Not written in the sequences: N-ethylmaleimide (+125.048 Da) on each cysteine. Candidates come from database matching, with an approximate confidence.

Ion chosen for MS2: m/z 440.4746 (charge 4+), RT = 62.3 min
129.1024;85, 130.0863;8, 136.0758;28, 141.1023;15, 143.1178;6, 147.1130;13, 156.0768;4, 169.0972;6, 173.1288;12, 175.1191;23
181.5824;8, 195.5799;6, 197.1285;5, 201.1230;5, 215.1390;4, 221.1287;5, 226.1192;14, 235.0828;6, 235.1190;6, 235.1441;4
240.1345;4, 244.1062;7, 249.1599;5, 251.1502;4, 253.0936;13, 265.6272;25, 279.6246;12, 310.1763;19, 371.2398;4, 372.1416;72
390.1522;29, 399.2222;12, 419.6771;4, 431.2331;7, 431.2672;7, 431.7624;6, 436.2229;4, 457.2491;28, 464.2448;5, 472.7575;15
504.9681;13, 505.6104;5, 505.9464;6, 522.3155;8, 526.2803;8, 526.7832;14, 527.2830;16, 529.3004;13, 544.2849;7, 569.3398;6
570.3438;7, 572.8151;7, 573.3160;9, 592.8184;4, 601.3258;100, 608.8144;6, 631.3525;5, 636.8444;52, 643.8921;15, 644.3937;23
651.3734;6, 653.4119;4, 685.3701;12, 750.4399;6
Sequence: HDHPAGSIFPRPSANR
Probability correct: 0.99
Mods: none
Calculated mass: 1757.8710 Da
Error: -1.0 ppm
Backbone bonds with an ion: 10 of 15
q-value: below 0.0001
Organism: Drosophila melanogaster
Order not shown by the fragments: H1-D2, P10-R11, P12-N15
Peak identities: y1 at 175.1191; y5 at 544.2849; y7++ at 399.2222; y8++ at 472.7575; y9++ at 529.3004; y10++ at 572.8151; y11++ at 601.3258; y12++ at 636.8444; y13++ at 685.3701; y13+++ at 457.2491; b2 at 253.0936; b3 at 390.1522; b3++ at 195.5799; b4++ at 244.1062; b5++ at 279.6246; y8-NH3++ at 464.2448; y11-NH3++ at 592.8184; b2-H2O at 235.0828; b3-H2O at 372.1416; precursor-NH3++++ at 436.2229; int(PA-CO) at 141.1023; int(PA) at 169.0972; int(SI-CO) at 173.1288; int(SI) at 201.1230; int(PAG) at 226.1192; int(HP) at 235.1190; y10++ isotope at 573.3160

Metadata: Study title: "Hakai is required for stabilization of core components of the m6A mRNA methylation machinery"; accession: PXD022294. organism=Drosophila melanogaster. Protein cleavage by trypsin. Run on Q Exactive Plus, fragmented with HCD.